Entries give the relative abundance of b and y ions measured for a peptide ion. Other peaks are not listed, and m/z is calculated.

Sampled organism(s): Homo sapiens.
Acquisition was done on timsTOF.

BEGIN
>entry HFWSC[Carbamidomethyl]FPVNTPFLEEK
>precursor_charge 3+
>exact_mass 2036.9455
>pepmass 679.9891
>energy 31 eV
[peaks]
285.135 <1000> <b2+>
471.214 <720> <b3+>
518.282 <940> <y4+>
587.311 <560> <y10++>
665.350 <570> <y5+>
718.277 <930> <b5+>
762.403 <910> <y6+>
863.451 <740> <y7+>
865.345 <730> <b6+>
977.494 <950> <y8+>
1061.466 <180> <b8+>
1173.615 <90> <y10+>
END

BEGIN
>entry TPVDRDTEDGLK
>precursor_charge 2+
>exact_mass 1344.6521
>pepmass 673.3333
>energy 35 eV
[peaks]
317.218 <938> <y3+>
432.245 <712> <y4+>
561.288 <488> <y5+>
662.336 <675> <y6+>
777.362 <987> <y7+>
785.379 <1000> <b7+>
914.421 <600> <b8+>
1029.448 <125> <b9+>
1086.470 <538> <b10+>
1199.554 <525> <b11+>
END

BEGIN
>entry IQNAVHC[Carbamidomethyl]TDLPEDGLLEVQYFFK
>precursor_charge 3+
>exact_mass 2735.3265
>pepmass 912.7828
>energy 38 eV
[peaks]
294.181 <593> <y2+>
441.250 <600> <y3+>
520.235 <726> <b9++>
526.298 <526> <b5+>
537.287 <652> <y8++>
576.777 <755> <b10++>
604.313 <489> <y4+>
625.303 <578> <b11++>
732.372 <674> <y5+>
747.338 <378> <b13++>
775.849 <785> <b14++>
792.901 <1000> <y13++>
831.440 <207> <y6+>
832.391 <911> <b15++>
888.933 <570> <b16++>
953.454 <771> <b17++>
960.483 <622> <y7+>
1039.463 <89> <b9+>
1067.018 <748> <b19++>
1073.567 <363> <y8+>
1152.547 <393> <b10+>
END

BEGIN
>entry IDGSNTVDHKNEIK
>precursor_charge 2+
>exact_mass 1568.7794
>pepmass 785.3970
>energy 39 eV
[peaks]
229.118 <755> <b2+>
260.197 <602> <y2+>
286.140 <102> <b3+>
503.282 <684> <y4+>
768.436 <479> <y6+>
883.463 <255> <y7+>
939.417 <204> <b9+>
982.532 <571> <y8+>
1067.512 <1000> <b10+>
END

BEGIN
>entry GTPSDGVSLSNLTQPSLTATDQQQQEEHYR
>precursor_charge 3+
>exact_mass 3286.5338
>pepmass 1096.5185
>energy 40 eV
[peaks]
343.161 <484> <b4+>
458.188 <575> <b5+>
614.278 <1000> <b7+>
701.310 <444> <b8+>
731.321 <765> <y11++>
766.840 <242> <y12++>
814.394 <418> <b9+>
817.364 <340> <y13++>
861.385 <386> <y6+>
901.426 <373> <b10+>
965.948 <484> <y16++>
1029.977 <673> <y17++>
1080.501 <294> <y18++>
1117.502 <281> <y8+>
1128.553 <131> <b12+>
1137.043 <353> <y19++>
1194.065 <601> <y20++>
1237.581 <346> <y21++>
1245.561 <327> <y9+>
1357.659 <346> <b14+>
END

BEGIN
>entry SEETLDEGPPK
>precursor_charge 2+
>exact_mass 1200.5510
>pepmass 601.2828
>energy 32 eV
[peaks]
217.082 <141> <b2+>
244.166 <117> <y2+>
341.218 <381> <y3+>
346.124 <470> <b3+>
398.240 <690> <y4+>
447.172 <184> <b4+>
527.282 <461> <y5+>
560.256 <101> <b5+>
642.309 <956> <y6+>
675.283 <179> <b6+>
755.393 <1000> <y7+>
856.441 <960> <y8+>
861.347 <77> <b8+>
958.400 <80> <b9+>
985.484 <708> <y9+>
1114.526 <70> <y10+>
END

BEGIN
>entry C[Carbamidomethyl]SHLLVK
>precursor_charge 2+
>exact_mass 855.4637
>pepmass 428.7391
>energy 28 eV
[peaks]
246.181 <249> <y2+>
248.070 <80> <b2+>
359.265 <244> <y3+>
385.129 <1000> <b3+>
472.349 <203> <y4+>
498.213 <846> <b4+>
609.408 <157> <y5+>
611.297 <648> <b5+>
696.440 <188> <y6+>
710.365 <111> <b6+>
END

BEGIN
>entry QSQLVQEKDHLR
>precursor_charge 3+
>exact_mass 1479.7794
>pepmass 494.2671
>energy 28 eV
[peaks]
334.696 <907> <y5++>
425.262 <559> <y3+>
463.246 <619> <y7++>
512.780 <932> <y8++>
540.289 <475> <y4+>
569.322 <661> <y9++>
633.352 <76> <y10++>
668.384 <237> <y5+>
676.868 <1000> <y11++>
797.426 <280> <y6+>
925.485 <712> <y7+>
1024.553 <551> <y8+>
END